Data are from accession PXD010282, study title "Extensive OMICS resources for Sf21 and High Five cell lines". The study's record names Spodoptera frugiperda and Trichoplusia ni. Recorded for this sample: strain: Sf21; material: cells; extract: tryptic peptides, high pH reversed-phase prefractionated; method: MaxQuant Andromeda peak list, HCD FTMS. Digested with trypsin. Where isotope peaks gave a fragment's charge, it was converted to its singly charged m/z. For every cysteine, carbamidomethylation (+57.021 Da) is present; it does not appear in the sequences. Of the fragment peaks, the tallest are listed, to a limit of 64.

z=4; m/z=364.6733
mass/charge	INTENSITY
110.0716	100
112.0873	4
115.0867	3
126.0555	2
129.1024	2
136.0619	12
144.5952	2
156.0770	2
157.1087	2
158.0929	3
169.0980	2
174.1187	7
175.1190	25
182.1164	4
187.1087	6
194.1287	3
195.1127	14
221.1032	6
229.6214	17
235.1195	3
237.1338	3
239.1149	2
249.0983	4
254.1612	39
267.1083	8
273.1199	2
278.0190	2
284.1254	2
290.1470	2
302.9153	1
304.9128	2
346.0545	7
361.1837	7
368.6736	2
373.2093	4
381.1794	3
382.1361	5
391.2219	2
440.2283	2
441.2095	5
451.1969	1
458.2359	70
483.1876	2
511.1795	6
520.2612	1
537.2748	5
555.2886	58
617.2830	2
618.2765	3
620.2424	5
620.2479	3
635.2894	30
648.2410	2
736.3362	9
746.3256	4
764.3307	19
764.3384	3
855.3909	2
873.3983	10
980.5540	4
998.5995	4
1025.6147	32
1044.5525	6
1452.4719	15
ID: RPHEDEHPPADR (confidence 0.99)
Formula: C60H90N22O21
Intensity explained: 77%
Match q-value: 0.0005
Protein: Serine/threonine-protein kinase 10 isoform X1 (LOC118278555, A0A9R0F5H2)
Precursor neutral mass: 1454.664 Da
Fragment annotation: 110.07 H immonium, 458.24 y4, 555.29 y5, 254.16 b2, 635.29 b5, 175.12 y1, 764.33 b6, 229.62 y4(2+), 195.11 int. PP, 736.34 a6, 267.11 int. HE, 361.18 y3, 511.18 int. HEDE, 187.11 b3-H2O(2+), 441.21 y4-NH3, 537.27 y5-H2O, 382.14 int. HED, 249.10 int. HE-H2O, 112.09 R-NH3 immonium, 746.33 b6-H2O, 373.21 b3-H2O, 237.13 b2-NH3, 158.09 y1-NH3, 381.18 int. PPAD, 235.12 int. PH, 290.15 y2, 391.22 b3, 239.11 int. HE-CO, 273.12 y2-NH3, 617.28 b5-H2O, 169.10 int. PA, 284.13 int. PAD, 440.23 y4-H2O, 157.11 y1-H2O, 451.20 b7(2+), 520.26 b4